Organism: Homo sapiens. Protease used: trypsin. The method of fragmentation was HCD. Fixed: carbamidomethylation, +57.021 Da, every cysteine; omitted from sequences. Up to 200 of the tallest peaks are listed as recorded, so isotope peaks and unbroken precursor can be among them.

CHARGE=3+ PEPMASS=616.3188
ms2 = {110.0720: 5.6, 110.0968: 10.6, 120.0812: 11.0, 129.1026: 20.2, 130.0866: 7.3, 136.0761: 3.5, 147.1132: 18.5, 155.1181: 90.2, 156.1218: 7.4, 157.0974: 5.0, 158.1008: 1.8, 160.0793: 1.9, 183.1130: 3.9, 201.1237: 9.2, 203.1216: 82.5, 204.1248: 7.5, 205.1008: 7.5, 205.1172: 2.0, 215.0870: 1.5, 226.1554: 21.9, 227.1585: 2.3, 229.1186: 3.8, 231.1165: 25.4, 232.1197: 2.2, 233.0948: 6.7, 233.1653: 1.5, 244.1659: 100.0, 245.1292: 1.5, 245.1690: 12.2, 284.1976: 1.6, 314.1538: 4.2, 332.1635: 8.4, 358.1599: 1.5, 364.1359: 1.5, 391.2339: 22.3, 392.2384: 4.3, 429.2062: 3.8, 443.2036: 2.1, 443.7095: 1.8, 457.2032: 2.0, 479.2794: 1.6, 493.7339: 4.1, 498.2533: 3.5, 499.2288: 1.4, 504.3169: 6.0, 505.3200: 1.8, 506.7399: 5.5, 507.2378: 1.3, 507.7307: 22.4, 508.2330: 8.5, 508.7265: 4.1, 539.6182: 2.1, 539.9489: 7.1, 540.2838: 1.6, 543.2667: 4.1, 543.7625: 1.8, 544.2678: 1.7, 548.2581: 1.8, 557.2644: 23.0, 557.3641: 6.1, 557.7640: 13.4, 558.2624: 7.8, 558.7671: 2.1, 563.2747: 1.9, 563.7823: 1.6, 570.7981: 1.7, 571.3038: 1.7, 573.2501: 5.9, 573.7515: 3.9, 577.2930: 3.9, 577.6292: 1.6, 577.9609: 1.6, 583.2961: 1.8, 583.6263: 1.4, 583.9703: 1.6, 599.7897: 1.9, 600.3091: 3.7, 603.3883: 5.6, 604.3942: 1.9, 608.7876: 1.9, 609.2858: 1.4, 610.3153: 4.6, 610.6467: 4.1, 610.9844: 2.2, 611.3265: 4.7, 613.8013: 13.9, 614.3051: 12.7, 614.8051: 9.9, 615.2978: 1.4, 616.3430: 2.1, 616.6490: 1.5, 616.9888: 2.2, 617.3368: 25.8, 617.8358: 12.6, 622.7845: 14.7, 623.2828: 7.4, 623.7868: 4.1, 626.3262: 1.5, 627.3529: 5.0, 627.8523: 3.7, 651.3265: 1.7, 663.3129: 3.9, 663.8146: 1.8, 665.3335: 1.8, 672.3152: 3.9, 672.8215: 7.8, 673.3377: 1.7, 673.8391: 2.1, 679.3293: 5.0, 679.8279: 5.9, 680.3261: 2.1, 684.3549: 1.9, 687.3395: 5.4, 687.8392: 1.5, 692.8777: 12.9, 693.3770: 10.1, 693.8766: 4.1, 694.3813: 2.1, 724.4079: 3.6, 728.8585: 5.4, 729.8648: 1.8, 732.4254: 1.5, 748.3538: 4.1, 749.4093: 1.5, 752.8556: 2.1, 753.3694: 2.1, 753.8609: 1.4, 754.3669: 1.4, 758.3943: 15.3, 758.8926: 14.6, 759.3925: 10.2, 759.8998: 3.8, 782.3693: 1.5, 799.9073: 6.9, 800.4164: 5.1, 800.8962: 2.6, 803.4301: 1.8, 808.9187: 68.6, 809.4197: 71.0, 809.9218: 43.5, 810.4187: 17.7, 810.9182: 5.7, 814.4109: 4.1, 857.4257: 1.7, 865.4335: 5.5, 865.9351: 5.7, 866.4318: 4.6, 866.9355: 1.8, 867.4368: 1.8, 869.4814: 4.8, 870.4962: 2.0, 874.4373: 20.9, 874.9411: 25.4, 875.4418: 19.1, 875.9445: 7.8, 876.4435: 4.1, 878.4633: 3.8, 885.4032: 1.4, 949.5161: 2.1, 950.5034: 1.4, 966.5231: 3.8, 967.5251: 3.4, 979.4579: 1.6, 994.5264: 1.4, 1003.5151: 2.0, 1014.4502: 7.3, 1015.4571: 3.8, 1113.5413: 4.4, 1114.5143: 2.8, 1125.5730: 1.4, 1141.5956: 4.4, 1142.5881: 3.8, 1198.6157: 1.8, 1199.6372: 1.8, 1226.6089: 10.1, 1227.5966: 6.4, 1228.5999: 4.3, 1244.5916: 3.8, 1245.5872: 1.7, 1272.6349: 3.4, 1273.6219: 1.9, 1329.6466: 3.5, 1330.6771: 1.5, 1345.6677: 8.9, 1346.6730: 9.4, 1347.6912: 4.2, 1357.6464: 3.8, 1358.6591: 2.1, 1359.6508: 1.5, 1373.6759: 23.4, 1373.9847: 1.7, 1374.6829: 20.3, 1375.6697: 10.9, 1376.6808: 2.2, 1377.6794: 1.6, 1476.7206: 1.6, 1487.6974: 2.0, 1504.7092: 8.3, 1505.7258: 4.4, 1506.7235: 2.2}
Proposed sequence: VMTMMIRDHEVLFPK (prob. 99%)
PTMs: none | Elemental formula: C82H135N21O21S3 | Error: +2.3 ppm | Share of listed intensity explained: 56% | Cleavages seen: 12 of 14 | Protein: Rho GTPase-activating protein 25 (ARHGAP25, P42331) | Residues: 341-355 | Protein's organism: Homo sapiens | Observed mass: 1845.935 Da | Order not shown by the fragments: I6-D8
Matched peaks: [(110.07, "imm H"), (120.08, "imm F"), (129.10, "y_1-H2O"), (130.09, "y_1-NH3"), (147.11, "y_1"), (201.12, "EV-CO internal"), (203.12, "a_2"), (204.12, "a_2 M+1"), (205.10, "MT-CO internal"), (215.09, "MT-H2O internal"), (226.16, "y_2-H2O"), (227.16, "y_2-H2O M+1"), (229.12, "EV internal"), (231.12, "b_2"), (232.12, "b_2 M+1"), (233.09, "MT internal"), (244.17, "y_2"), (245.13, "FP internal"), (245.17, "y_2 M+1"), (314.15, "b_3-H2O"), (332.16, "b_3"), (364.14, "MTM internal"), (391.23, "y_3"), (392.24, "y_3 M+1"), (504.32, "y_4"), (505.32, "y_4 M+1"), (539.62, "y_13+++"), (583.30, "y_14+++"), (583.63, "y_14+++ M+1"), (603.39, "y_5"), (604.39, "y_5 M+1"), (610.32, "precursor-H2O+++"), (610.65, "precursor-H2O+++ M+1"), (610.98, "precursor-H2O+++ M+2"), (622.78, "b_10++"), (623.28, "b_10++ M+1"), (623.79, "b_10++ M+2"), (627.35, "y_10++"), (627.85, "y_10++ M+1"), (663.31, "b_11-H2O++"), (663.81, "b_11-H2O++ M+1"), (672.32, "b_11++"), (684.35, "y_11-NH3++"), (692.88, "y_11++"), (693.38, "y_11++ M+1"), (693.88, "y_11++ M+2"), (694.38, "y_11++ M+3"), (728.86, "b_12++"), (732.43, "y_6"), (758.39, "y_12++"), (758.89, "y_12++ M+1"), (759.39, "y_12++ M+2"), (759.90, "y_12++ M+3"), (799.91, "y_13-H2O++"), (800.42, "y_13-H2O++ M+1"), (808.92, "y_13++"), (809.42, "y_13++ M+1"), (809.92, "y_13++ M+2"), (810.42, "y_13++ M+3"), (865.43, "y_14-H2O++"), (865.94, "y_14-H2O++ M+1"), (866.43, "y_14-H2O++ M+2"), (866.94, "y_14-H2O++ M+3"), (869.48, "y_7"), (874.44, "y_14++"), (874.94, "y_14++ M+1"), (875.44, "y_14++ M+2"), (875.94, "y_14++ M+3")]